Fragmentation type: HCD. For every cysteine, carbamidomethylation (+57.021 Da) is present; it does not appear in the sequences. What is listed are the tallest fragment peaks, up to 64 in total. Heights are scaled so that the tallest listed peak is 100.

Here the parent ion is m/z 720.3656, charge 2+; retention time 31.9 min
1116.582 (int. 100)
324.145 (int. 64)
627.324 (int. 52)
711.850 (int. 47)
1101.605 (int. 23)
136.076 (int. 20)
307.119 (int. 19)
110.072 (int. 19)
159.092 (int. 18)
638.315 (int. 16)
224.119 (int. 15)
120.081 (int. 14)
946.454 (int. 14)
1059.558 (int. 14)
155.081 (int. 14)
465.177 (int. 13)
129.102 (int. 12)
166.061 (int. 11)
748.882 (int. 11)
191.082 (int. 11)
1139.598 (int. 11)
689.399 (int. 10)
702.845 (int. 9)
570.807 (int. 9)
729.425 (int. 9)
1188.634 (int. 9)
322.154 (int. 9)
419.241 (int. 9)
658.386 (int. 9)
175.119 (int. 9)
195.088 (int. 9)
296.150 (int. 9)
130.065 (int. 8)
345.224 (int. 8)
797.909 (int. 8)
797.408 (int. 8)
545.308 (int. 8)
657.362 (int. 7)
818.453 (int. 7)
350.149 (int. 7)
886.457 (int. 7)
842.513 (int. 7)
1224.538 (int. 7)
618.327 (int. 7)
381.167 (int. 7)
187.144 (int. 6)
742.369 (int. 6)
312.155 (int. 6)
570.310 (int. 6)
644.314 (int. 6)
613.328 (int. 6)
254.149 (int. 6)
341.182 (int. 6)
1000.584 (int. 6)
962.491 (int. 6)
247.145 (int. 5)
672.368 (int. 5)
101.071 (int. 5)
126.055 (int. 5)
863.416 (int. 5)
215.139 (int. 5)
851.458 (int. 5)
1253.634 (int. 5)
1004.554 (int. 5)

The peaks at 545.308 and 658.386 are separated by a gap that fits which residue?
The two peaks differ by 113.078; this matches leucine or isoleucine (L/I), residue mass 113.084.

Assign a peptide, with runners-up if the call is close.
WHGGCLALAELGR
Confidence in the match: 99%

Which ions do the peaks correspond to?
ion	m/z
y1	175.119
y3	345.224
y5	545.308
y6	658.386
y7	729.425
y8	842.513
y10	1059.558
y11	1116.582
y12	1253.634
y12 2+	627.324
b2	324.145
b3	381.167
y12-H2O 2+	618.327
a2	296.150
prec-NH3 2+	711.850
internal-HG	195.088
immonium H	110.072
immonium W	159.092

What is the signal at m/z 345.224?
m/z 345.224 is due to y3, that is, the last 3 residues (LGR), charge 1+.

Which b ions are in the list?
b2 and b3.

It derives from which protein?
Tubulin-specific chaperone D (TBCD, Q9BTW9), residues 416 to 428.

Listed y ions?
y1, y3, y5, y6, y7, y8, y10, y11 and y12.